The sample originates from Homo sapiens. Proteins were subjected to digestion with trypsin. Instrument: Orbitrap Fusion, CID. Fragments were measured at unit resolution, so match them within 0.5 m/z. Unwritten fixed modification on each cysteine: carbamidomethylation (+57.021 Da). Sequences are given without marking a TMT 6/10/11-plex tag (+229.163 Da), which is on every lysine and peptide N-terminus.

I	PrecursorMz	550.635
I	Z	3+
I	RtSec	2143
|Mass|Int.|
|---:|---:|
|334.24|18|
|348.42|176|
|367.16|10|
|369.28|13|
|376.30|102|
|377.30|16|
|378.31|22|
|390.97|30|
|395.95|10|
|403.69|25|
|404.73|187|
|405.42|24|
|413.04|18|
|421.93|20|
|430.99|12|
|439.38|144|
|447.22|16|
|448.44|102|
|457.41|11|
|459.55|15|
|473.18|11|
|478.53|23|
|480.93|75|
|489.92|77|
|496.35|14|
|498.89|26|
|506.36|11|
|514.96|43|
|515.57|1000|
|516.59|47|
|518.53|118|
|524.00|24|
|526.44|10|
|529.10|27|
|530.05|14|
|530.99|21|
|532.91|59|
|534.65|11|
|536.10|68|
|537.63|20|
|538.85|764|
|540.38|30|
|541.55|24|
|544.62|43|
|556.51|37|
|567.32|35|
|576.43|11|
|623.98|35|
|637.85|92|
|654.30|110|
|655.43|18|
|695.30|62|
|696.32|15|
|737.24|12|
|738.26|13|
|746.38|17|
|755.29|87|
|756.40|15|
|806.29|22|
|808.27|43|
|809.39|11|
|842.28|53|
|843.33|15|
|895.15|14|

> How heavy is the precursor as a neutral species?
The calculation (m/z − 1.00728) × 3 returns 1648.883 Da.

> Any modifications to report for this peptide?
No, none to report.

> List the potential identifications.
HEAQLSTDYK
Posterior probability: 99%

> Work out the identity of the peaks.
348.42 (b4++) | 376.30 (y1+) | 377.30 (y1+ iso1) | 404.73 (b5++) | 421.93 (y5++) | 439.38 (b6-H2O++) | 448.44 (b6++) | 498.89 (b7++) | 567.32 (b3+) | 637.85 (b9++) | 654.30 (y3+) | 655.43 (y3+ iso1) | 695.30 (b4+) | 696.32 (b4+ iso1) | 755.29 (y4+) | 756.40 (y4+ iso1) | 808.27 (b5+) | 809.39 (b5+ iso1) | 842.28 (y5+) | 843.33 (y5+ iso1)

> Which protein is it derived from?
Tetratricopeptide repeat protein 28 (TTC28, Q96AY4), residues 1152 to 1161.

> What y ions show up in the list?
y1, y3, y4 and y5.